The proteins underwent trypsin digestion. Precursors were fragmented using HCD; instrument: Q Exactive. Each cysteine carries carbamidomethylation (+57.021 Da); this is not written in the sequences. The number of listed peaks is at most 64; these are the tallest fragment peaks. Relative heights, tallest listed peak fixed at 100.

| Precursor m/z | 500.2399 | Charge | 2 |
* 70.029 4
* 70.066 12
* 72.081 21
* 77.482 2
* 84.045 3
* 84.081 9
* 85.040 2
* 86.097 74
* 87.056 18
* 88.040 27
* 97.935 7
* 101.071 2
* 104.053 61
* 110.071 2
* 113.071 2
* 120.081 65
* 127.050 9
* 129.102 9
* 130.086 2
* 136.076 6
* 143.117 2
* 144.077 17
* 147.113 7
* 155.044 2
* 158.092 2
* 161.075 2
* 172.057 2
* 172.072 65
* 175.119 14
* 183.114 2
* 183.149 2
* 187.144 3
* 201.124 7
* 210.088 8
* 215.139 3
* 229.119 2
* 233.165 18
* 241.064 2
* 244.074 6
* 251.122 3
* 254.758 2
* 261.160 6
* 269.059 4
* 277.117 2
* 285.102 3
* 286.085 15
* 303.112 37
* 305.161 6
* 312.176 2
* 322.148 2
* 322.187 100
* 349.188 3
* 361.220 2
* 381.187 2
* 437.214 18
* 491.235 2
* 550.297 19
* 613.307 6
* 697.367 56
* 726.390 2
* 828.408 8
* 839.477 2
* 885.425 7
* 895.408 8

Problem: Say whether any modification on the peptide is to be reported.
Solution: Nope.

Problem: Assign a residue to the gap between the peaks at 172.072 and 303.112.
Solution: The gap is 131.040, which matches methionine (M), residue mass 131.040.

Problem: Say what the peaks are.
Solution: 86.097 (imm(L/I)), 87.056 (a1), 88.040 (imm(D)), 104.053 (imm(M)), 120.081 (imm(F)), 144.077 (a2), 155.044 (b2-NH3), 158.092 (y1-NH3), 172.072 (b2), 175.119 (y1), 201.124 (internal ID-CO), 229.119 (internal ID), 233.165 (internal FI-CO), 261.160 (internal FI), 285.102 (b3-H2O), 286.085 (b3-NH3), 303.112 (b3), 305.161 (y2-NH3), 322.187 (y2), 349.188 (y5(2+)), 437.214 (y3), 491.235 (prec-H2O(2+)), 550.297 (y4), 697.367 (y5), 828.408 (y6), 885.425 (y7)

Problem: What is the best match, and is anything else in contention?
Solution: NGMFIDFR
Confidence: 0.99

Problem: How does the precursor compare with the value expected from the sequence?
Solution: With a calculated m/z of 500.2395, the error comes to +0.9 ppm.

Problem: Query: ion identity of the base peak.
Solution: Ion y2 is the peak at m/z 322.187: the last 2 residues (FR), charge 1+.

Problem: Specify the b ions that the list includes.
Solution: b2 and b3.